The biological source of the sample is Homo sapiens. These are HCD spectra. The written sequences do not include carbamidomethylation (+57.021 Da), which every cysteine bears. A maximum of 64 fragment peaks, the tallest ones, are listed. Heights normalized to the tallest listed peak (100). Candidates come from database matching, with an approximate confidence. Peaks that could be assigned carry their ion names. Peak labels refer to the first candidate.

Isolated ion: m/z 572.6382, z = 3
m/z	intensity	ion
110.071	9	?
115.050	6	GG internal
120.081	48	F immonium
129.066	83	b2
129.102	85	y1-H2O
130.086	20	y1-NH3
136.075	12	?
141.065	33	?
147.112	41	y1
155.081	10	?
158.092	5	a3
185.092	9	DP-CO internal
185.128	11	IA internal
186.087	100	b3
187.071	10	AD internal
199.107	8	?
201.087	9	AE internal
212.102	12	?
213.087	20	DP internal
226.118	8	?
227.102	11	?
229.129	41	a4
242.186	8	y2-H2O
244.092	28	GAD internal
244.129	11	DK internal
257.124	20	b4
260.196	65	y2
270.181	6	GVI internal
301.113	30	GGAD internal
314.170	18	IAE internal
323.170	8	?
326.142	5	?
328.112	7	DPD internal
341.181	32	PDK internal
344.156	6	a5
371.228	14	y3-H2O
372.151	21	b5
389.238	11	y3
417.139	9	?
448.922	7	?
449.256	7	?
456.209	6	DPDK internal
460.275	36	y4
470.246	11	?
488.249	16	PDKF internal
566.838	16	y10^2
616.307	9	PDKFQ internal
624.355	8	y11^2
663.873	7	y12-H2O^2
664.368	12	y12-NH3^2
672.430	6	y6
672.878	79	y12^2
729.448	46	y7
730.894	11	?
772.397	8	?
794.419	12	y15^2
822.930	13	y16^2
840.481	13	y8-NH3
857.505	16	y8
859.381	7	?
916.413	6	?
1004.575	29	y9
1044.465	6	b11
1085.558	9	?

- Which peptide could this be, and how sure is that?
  {"AGGADPDKFQGVIAELK": "firm, 99%"}

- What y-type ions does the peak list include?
  y1, y2, y3, y4, y6, y7, y8, y9, y10, y11, y12, y15 and y16.

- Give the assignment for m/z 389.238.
  The peak at m/z 389.238 belongs to y3, i.e. the last 3 residues (ELK), charge 1+.